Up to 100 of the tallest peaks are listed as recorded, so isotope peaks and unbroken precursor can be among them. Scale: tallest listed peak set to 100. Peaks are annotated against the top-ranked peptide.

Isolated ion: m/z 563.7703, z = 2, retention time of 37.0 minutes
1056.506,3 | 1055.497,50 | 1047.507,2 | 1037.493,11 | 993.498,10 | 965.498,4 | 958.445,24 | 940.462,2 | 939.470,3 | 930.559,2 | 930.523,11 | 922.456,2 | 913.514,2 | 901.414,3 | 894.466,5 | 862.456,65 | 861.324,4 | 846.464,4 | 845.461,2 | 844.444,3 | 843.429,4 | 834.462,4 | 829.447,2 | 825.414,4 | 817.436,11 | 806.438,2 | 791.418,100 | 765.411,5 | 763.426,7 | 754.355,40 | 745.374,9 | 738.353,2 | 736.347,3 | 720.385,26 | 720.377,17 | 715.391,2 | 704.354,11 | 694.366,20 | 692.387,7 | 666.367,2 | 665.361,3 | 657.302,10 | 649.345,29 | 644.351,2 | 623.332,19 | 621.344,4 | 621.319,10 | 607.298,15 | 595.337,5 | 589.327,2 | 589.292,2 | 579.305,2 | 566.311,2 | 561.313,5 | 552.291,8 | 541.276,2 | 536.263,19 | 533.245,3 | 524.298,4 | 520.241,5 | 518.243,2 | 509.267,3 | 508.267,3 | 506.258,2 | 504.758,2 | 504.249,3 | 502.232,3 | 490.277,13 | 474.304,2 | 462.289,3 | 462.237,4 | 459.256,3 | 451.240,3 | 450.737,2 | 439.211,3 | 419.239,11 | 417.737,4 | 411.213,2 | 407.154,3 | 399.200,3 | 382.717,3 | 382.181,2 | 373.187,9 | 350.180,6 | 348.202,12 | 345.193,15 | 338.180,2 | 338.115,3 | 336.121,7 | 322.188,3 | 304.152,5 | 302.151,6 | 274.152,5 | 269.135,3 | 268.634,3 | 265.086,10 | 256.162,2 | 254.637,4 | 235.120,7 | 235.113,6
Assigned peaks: 235.120 is int. PH, 265.086 is y2+, 302.151 is int. PGF, 304.152 is b6++, 322.188 is int. HLA, 336.121 is y3+, 345.193 is a4+, 348.202 is int. PHL, 373.187 is b4+, 399.200 is int. PGFP, 407.154 is y4+, 419.239 is int. PHLA, 439.211 is int. GFPH, 490.277 is int. PHLAA, 502.232 is y5-H2O+, 520.241 is y5+, 536.263 is int. PGFPH, 579.305 is a6+, 589.292 is b6-H2O+, 607.298 is b6+, 621.319 is int. PHLAAM, 649.345 is int. PGFPHL, 657.302 is y6+, 692.387 is a7+, 720.385 is b7+, 736.347 is y7-H2O+, 754.355 is y7+, 763.426 is a8+, 791.418 is b8+, 834.462 is a9+, 844.444 is b9-H2O+, 862.456 is b9+, 958.445 is y9+, 965.498 is a10+, 993.498 is b10+, 1037.493 is y10-H2O+, 1055.497 is y10+, 1056.506 is y10+ isotope
Peptide matches:
1. APGFPHLAAMD 99%
Modifications: none | Molecular formula: C51H75N13O14S | Intensity explained: 67% | Bond coverage: 9 of 10 | From protein: NADH-quinone oxidoreductase subunit D (nuoD, Q9A6X4) | Residues: 361-371 | Organism: Caulobacter vibrioides | Specificity: one end was not made by the enzyme

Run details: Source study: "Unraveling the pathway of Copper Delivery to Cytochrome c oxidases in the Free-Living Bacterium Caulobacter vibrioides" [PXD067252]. The sample derives from Caulobacter vibrioides NA1000. The sample: strain: NA1000; material: whole cells. Digestion protease: trypsin. Which instrument? timsTOF Pro.